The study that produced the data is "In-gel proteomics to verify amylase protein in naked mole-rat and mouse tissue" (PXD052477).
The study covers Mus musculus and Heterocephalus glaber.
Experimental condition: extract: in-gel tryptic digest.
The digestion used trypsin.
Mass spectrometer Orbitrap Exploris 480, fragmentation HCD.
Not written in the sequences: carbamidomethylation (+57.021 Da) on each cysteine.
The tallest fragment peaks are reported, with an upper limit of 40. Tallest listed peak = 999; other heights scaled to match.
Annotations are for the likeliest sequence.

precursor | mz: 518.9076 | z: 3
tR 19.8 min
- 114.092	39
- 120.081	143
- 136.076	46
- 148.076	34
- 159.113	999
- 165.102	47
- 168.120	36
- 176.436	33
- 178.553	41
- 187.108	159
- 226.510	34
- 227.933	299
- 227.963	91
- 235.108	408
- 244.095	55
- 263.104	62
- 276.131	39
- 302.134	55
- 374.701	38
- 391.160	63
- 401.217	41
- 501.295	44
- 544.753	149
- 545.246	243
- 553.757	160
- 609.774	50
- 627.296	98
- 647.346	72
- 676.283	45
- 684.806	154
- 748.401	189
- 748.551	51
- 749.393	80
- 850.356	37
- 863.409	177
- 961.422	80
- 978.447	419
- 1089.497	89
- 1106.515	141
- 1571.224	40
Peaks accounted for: 647.346 -> y(5); 748.401 -> y(6) +T; 374.701 -> y(6)++; 978.447 -> y(8) +DD; 1106.515 -> y(9) +Q; 553.757 -> y(9)++; 627.296 -> y(10)++ +F; 684.806 -> y(11)++ +D; 187.108 -> b(2) +SV; 302.134 -> b(3) +D; 961.422 -> y(8)-NH3; 544.753 -> y(9)-H2O++; 545.246 -> y(9)-NH3++; 676.283 -> y(11)-NH3++; 159.113 -> a(2); 235.108 -> internal-DF-CO; 244.095 -> internal-QD; 263.104 -> internal-DF; 391.160 -> internal-DFQ; 120.081 -> immonium F
First choice: SVDFQDDTENTRK [almost certain]
PTMs: none
Mass error: +3.3 ppm
Intensity explained: 73%
Cleavages seen: 6 of 12
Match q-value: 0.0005
Measured neutral mass: 1553.701 Da
Termini: one end was not made by the enzyme
Order not fixed by the main ion series: S1-V2, E9-K13